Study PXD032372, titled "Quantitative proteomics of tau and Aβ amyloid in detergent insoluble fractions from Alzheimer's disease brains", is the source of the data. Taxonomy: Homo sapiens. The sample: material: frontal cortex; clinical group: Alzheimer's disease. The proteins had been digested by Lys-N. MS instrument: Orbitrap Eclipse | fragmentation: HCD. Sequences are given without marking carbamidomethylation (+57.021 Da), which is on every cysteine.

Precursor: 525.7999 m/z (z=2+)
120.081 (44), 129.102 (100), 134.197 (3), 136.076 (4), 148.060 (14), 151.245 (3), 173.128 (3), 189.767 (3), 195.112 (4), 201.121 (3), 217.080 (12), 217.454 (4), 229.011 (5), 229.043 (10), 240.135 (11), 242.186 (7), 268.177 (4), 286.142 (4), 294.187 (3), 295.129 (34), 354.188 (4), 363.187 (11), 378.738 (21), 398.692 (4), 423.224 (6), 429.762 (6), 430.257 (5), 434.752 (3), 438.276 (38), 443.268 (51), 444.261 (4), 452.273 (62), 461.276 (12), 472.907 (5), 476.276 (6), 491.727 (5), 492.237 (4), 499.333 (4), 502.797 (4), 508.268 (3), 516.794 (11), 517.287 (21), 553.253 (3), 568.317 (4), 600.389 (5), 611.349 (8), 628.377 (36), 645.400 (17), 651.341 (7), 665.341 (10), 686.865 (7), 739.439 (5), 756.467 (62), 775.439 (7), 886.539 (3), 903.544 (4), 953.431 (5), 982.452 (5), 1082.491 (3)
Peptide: KRTIEKFE - 99%
Modified residues: none
Molecular formula: C47H79N13O14
Monoisotopic mass: 1049.5869 Da
Cleavages seen: 5 of 7
Neutral mass: 1049.585 Da
Peak annotations: F immonium 120.08, y1 148.06, b2-NH3 268.18, y2 295.13, b6++ 378.74, y3 423.22, b7-H2O++ 443.27, b7++ 452.27, b4 499.33, precursor-H2O++ 516.79, precursor-NH3++ 517.29, b5-NH3 611.35, b5 628.38, y5 665.34, b6-NH3 739.44, b6 756.47, b7 903.54